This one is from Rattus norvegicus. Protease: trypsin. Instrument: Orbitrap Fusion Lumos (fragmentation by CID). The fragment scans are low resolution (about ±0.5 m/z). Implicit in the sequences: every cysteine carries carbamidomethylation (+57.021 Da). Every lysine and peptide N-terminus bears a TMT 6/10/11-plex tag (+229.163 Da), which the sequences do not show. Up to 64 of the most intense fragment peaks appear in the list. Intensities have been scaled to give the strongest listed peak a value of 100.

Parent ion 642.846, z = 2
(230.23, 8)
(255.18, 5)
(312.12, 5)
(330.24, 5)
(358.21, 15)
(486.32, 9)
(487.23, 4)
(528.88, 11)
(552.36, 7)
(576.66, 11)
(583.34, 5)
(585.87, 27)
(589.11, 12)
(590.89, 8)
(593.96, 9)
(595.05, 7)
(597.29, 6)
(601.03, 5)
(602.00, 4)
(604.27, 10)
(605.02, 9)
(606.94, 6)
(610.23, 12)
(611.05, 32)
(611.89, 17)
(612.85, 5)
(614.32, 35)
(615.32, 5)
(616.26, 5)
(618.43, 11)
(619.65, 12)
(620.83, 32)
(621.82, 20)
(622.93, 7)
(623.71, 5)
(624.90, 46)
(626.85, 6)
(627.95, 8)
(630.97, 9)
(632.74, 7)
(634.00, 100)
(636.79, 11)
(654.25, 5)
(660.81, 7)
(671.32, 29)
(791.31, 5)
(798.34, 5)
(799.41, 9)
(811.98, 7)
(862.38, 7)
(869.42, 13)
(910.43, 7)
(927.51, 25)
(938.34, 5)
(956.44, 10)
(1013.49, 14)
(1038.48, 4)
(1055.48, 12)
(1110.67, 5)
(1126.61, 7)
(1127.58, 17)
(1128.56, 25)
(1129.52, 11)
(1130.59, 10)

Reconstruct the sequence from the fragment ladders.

The precursor at m/z 642.846, charge 2+, has a neutral mass of 1283.677 Da.

Reading the y ions from the C-terminus, with water plus a proton (19.018) as the start:
y ion 671.32: +652.30 = a stretch of undetermined residues
y ion 799.41: +128.09 = Q
y ion 927.51: +128.10 = Q
The whole peptide (MH+) lies 357.17 above the last y ion, matching Q with the terminal +229.16

Take a proton (1.007) as the start and read the b series from the N-terminus:
b1 358.21: +357.20 = Q with the terminal +229.16
b2 486.32: +128.11 = Q
b3 614.32: +128.00 = Q
b5 798.34: +184.02 = a gap that fits A + L/I, or P + S (order open)
b6 869.42: +71.08 = A
b7 956.44: +87.02 = S
b8 1013.49: +57.05 = G
b9 1110.67: +97.18 = P
From the end of the b ladder to the whole peptide (MH+, less water): 156.00 = R

Sequence with mass gaps: QQQ<184.02>ASGPR.

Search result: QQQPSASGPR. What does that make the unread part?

The gap of 184.02 is PS, calculated 184.085.
The peptide's calculated mass is 1283.679 Da.

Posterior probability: 99%
What each peak is: 671.32 = y7, 799.41 = y8, 927.51 = y9, 358.21 = b1, 486.32 = b2, 614.32 = b3, 798.34 = b5, 869.42 = b6, 956.44 = b7, 1013.49 = b8, 1110.67 = b9, 255.18 = y2-NH3, 312.12 = y3-NH3, 654.25 = y7-NH3, 910.43 = y9-NH3, 597.29 = b3-NH3, 330.24 = a1, 634.00 = p-H2O^2, 615.32 = b3 iso1